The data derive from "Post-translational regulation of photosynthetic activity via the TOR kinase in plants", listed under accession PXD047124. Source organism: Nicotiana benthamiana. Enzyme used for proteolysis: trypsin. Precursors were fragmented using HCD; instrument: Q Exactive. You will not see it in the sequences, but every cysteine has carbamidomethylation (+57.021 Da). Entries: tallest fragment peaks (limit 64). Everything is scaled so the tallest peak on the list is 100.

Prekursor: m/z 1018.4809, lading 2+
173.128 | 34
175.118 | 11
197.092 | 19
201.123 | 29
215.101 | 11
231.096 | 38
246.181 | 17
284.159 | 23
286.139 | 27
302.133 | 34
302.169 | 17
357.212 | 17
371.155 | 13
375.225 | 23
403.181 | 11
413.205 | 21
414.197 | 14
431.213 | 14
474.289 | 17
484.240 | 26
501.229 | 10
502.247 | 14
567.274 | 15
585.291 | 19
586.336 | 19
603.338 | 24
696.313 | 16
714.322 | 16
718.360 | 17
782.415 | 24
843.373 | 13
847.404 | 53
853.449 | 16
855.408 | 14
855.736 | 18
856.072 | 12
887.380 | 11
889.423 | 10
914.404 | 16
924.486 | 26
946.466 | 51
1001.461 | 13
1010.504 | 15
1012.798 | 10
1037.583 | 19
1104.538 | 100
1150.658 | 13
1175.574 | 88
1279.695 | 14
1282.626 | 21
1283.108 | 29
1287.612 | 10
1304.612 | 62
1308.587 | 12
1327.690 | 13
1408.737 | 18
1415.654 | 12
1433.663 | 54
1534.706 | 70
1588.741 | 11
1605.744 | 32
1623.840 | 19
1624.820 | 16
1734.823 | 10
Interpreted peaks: a2 at 173.128, b2 at 201.123, int(TE) at 231.096, y2 at 246.181, b3-H2O at 284.159, int(TEA) at 302.133, b3 at 302.169, y3-H2O at 357.212, y3 at 375.225, int(TEAT) at 403.181, b4-H2O at 413.205, b4 at 431.213, y4 at 474.289, b5-H2O at 484.240, b5 at 502.247, b6-H2O at 585.291, y5 at 603.338, b7-H2O at 714.322, y6 at 718.360, b8-H2O at 843.373, y7 at 847.404, b9-H2O at 914.404, y8 at 946.466, y10 at 1104.538, y11 at 1175.574, y12 at 1304.612, y13-H2O at 1415.654, y13 at 1433.663, y14 at 1534.706, y15 at 1605.744
Peptide: SITEATEEASAVEDEVEVK, 99%
Elemental formula: C84H138N20O38 | Cleavages seen: 15 of 18 | Precursor neutral mass: 2034.947 Da | Order taken from the database: S1-I2, S10-A11, V18-K19